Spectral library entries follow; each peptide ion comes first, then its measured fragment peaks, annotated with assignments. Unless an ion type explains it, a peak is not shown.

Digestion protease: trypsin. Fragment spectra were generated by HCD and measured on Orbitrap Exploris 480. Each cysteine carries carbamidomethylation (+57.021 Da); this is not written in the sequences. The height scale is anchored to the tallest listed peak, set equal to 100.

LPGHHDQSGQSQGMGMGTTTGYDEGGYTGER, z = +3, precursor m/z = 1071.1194
175.12|17 y1
361.18|19 y3
462.23|20 y4
529.24|17 b10^2+
542.28|9 b5
563.75|9 b11-H2O^2+
572.76|11 b11^2+
625.29|9 y5
627.78|12 b12-H2O^2+
628.28|12 b12-H2O^2+ isotope
636.79|20 b12^2+
656.30|19 b13-H2O^2+
665.30|78 b13^2+
682.32|15 y6
722.31|8 y7-NH3
730.82|26 b14^2+
739.34|53 y7
750.33|13 b15-H2O^2+
750.82|15 b15-NH3^2+
759.33|65 b15^2+
785.37|16 b7
816.34|8 b16-NH3^2+
824.85|24 b16^2+
838.84|7 y16-H2O^2+
844.85|7 b17-NH3^2+
853.36|18 b17^2+
868.38|48 y8
872.40|11 b8
894.88|15 b18-H2O^2+
903.88|14 b18^2+
929.42|9 b9
945.40|10 b19-H2O^2+
983.40|65 y9
1024.94|7 b21-NH3^2+
1057.48|36 b10
1126.50|11 b11-H2O
1144.51|13 b11
1146.47|37 y10
1203.49|100 y11
1254.56|9 b12-H2O
1272.57|26 b12
1304.54|73 y12
1329.59|13 b13
1405.58|63 y13
1460.63|25 b14
1506.63|26 y14
1517.66|9 b15
1545.64|10 y15-H2O
1563.65|70 y15
1648.70|9 b16
1694.70|10 y16
1751.72|34 y17
1939.77|12 y19
Probability correct: 99%

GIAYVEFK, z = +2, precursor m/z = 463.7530
120.08|54 imm F
129.10|15 y1-H2O
130.09|5 y1-NH3
136.08|16 imm Y
143.12|100 a2
147.11|10 y1
157.13|2 int IA-CO
171.11|22 b2
185.13|3 int IA
201.12|16 int VE-CO
207.11|12 int AY-CO
229.12|14 int VE
235.11|9 int AY
242.15|3 b3
263.14|3 int YV
294.18|17 y2
334.18|4 y5-H2O^2+
392.18|2 int YVE
405.21|8 b4
423.22|9 y3
522.29|10 y4
685.35|9 y5
756.39|28 y6
Probability correct: 99%

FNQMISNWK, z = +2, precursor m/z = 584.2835
120.08|100 imm F
129.10|28 y1-H2O
130.09|17 y1-NH3
147.11|14 y1
159.09|31 imm W
245.09|12 b2-NH3
262.12|17 b2
333.19|14 y2
390.18|8 b3
534.27|22 y4
575.77|7 precursor-NH3^2+
647.35|22 y5
778.39|20 y6
906.44|12 y7
Probability correct: 99%